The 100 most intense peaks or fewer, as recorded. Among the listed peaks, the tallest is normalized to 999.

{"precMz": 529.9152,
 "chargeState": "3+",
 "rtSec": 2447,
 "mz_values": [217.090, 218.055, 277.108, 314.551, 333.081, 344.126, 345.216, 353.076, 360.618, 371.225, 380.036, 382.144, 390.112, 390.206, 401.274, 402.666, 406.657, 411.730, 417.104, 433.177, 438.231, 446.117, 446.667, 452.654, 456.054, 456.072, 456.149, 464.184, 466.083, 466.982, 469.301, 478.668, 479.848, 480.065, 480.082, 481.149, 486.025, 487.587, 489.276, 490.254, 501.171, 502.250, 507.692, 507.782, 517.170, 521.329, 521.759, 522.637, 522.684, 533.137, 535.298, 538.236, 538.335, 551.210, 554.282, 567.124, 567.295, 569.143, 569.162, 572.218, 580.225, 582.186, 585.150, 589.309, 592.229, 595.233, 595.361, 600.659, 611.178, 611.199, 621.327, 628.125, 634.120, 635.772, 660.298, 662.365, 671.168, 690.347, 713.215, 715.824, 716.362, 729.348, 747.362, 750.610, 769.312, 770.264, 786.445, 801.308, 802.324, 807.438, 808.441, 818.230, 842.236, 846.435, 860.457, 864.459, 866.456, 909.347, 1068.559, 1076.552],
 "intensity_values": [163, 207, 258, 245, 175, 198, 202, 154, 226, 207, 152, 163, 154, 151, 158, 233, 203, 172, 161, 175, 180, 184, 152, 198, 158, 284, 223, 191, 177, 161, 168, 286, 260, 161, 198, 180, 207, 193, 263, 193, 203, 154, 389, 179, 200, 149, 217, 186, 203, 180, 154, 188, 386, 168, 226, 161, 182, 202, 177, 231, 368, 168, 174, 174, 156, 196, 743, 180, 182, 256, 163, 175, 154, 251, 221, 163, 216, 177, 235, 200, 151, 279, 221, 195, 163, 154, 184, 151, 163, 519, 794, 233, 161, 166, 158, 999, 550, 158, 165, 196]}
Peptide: MFGC(cam)DLGPDGHLLR
Probability: 90%
Elemental formula: C68H106N20O20S2
Precursor mass error: -6.0 ppm
Share of listed intensity explained: 13%
Cleavages seen: 5 of 13
What each peak is: 864.46 y8+; 595.36 y5+; 807.44 y7+; 538.34 y4+; 489.28 y9++

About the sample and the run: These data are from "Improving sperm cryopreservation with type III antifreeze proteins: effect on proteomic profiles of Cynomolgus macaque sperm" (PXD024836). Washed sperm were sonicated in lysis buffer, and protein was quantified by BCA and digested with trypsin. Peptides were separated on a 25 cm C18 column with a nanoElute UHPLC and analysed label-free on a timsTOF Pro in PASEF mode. Conditions of this sample: organism: Macaca fascicularis; material: sperm. The digest was prepared with trypsin. The instrument was timsTOF Pro.